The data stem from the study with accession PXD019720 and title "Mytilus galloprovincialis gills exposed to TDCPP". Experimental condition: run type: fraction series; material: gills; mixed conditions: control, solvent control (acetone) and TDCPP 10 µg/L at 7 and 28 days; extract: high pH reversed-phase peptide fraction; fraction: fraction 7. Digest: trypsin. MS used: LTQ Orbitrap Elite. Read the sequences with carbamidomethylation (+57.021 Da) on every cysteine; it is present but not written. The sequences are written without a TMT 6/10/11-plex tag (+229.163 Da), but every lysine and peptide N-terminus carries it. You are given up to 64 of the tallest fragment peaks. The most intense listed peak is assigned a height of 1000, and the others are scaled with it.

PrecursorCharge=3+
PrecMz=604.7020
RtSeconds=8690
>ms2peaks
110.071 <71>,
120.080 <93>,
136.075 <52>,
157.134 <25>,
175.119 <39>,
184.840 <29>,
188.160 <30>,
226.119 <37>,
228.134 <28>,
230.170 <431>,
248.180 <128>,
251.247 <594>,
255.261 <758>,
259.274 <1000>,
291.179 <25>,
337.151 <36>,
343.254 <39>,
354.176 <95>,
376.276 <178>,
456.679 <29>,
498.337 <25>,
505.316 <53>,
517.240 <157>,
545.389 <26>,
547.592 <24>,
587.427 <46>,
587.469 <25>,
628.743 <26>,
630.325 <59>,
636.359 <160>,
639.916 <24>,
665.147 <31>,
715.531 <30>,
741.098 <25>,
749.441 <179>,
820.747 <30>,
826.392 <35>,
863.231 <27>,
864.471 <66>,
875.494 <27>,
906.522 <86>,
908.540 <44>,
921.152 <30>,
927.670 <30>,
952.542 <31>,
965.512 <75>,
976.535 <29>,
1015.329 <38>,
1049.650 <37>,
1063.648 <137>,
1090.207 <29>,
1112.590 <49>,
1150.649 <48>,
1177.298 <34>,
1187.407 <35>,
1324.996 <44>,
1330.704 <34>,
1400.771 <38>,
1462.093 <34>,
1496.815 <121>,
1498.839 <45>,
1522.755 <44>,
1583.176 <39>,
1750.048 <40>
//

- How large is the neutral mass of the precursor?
  1811.084 Da. Working: subtract the proton mass 1.00728 from the m/z, then multiply by 3.

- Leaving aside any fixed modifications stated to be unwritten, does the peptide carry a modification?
  No reportable modification.

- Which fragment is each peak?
    376.276 y1
  505.316 y2
  636.359 y3
  749.441 y4
  864.471 y5
  965.512 y6
  1112.590 y7
  587.427 b1
  1063.648 b5
  120.080 imm F
  230.170 tag ion

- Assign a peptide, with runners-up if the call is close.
  1. KLFTDLMEK (prob. 99%)

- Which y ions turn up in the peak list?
  y1, y2, y3, y4, y5, y6 and y7.

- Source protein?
  non-specific serine/threonine protein kinase (MGAL_10B022875, A0A8B6FEU8), residues 263 to 271.

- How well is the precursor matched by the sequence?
  +0.4 ppm, based on a calculated m/z of 604.7018.